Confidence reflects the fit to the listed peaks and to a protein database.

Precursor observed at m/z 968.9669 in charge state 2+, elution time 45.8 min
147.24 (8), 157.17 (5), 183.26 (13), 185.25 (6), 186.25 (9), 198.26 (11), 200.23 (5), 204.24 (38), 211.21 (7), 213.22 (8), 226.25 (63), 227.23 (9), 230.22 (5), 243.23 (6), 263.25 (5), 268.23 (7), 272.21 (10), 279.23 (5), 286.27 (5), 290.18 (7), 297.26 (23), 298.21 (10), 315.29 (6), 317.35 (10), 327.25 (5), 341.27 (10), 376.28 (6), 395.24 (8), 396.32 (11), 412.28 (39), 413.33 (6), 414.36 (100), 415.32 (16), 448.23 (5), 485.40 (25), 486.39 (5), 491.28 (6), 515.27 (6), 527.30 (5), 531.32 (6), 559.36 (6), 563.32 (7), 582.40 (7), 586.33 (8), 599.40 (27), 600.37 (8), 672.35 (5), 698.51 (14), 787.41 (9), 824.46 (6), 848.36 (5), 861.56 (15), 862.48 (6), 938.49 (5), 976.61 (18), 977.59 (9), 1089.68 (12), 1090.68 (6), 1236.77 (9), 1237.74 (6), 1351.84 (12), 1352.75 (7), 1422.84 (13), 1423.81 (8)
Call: SSDPQADFLDYVNAPIGK [confident]
Formula: C86H129N21O30; Theoretical neutral mass: 1935.9214 Da; Mass error: -1.1 ppm; Matched intensity: 57%; Cleavages seen: 13 of 17; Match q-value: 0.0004; Termini: one end was not made by the enzyme
Labelled peaks:
204.24 → y2
317.35 → y3
414.36 → y4
485.40 → y5
599.40 → y6
698.51 → y7
861.56 → y8
976.61 → y9
1089.68 → y10
1236.77 → y11
1351.84 → y12
1422.84 → y13
824.46 → y15²⁺
290.18 → b3
515.27 → b5
586.33 → b6
848.36 → b8
186.25 → y2-H2O
396.32 → y4-H2O
582.40 → y6-NH3
157.17 → b2-H2O
272.21 → b3-H2O
415.32 → y4+i
486.39 → y5+i
600.37 → y6+i
862.48 → y8+i
977.59 → y9+i
1090.68 → y10+i
1237.74 → y11+i
1352.75 → y12+i
1423.81 → y13+i

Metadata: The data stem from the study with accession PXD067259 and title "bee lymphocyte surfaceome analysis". Species sampled: Apis mellifera. Hemolymph hemocytes pelleted, washed with EDTA-DPBS or EDTA-ABC, cell-surface shaving with trypsin 1 h at 37°C, supernatant further digested 16 h, Omix tip cleanup; nano LC (uPAC column) on Orbitrap Exploris 240, 60 min DDA shotgun. Sample conditions: material: hemocytes; extract: cell-surface tryptic shaving peptides. The digestion used trypsin. Fragment spectra were generated by HCD and measured on Orbitrap Exploris 240. Expect fragment mass errors of up to 0.5 m/z.